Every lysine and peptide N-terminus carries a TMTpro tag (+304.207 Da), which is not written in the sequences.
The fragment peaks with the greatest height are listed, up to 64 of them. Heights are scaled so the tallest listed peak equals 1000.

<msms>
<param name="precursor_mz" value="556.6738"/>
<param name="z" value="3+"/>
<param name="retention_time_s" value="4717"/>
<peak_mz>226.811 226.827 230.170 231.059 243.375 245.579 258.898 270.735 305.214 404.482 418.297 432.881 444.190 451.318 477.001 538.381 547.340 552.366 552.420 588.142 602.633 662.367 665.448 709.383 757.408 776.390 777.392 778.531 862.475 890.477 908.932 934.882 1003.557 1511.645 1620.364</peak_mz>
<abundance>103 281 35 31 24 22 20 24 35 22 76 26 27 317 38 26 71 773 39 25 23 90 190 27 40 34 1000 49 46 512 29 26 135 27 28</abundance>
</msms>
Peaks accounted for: [(451.318, "y1+"), (552.366, "y2+"), (665.448, "y3+"), (778.531, "y4+"), (418.297, "b1+"), (547.340, "b2+"), (662.367, "b3+"), (777.392, "b4+"), (890.477, "b5+"), (1003.557, "b6+"), (231.059, "int(DD)"), (305.214, "cleaved tag")]
Peptide: LEDDILITK
Confidence: 0.99
Lower-ranked matches: n/a
Modifications: only the fixed ones | Formula: C63[13C]14H132N12[15N]4O23 | Monoisotopic mass: 1667.0002 Da | Cleavages seen: 8 of 8 | Source protein: Xaa-Pro aminopeptidase (B9G79_11905, A0A1Z3N9S9) | Residues: 404-412 | Organism: Bdellovibrio bacteriovorus

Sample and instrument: Taxon: Bdellovibrio bacteriovorus HD100. The protease used was trypsin. Source instrument: Orbitrap Fusion Lumos.